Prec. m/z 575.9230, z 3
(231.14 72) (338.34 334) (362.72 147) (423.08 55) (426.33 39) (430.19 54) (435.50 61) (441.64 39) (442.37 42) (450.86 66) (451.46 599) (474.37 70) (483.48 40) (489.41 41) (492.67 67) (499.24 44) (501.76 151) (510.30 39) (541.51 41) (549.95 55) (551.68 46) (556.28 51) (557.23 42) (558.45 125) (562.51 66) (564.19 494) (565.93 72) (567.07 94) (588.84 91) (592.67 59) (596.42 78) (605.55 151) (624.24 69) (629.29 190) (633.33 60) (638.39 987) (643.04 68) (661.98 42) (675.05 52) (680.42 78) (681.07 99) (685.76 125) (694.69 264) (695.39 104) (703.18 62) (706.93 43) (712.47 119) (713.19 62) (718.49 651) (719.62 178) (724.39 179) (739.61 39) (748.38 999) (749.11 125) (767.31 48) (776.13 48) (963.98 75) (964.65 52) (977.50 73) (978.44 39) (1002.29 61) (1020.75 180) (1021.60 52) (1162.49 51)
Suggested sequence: DDGYVHDAEC[+57.0215]LIYR (prob. 99%)
Modifications: carbamidomethylation on C10
Intensity explained: 52%
Cleavages seen: 6 of 13
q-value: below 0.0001
Assignments: y2 (338.34); y3 (451.46); y4 (564.19); y5 (724.39); y5++ (362.72); y9++ (588.84); y12++ (748.38); b2 (231.14); b9++ (501.76); b10 (1162.49); b12++ (694.69); b11-H2O++ or y10-H2O++ (629.29); b11++ or y10++ (638.39)

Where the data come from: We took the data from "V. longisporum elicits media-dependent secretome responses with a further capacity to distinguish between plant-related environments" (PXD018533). Organism of origin: Verticillium longisporum. Supernatant proteins precipitated with TCA/acetone, separated by 12% SDS-PAGE, lanes cut into ten slices, in-gel trypsin digestion; C18 PepMap nano-LC with LTQ Velos Pro MS/MS; Proteome Discoverer Sequest/Mascot search, spectral counting. Digestion protease: trypsin. Instrument and fragmentation method: LTQ Orbitrap Velos, CID. Fragments were measured at unit resolution, so match them within 0.5 m/z.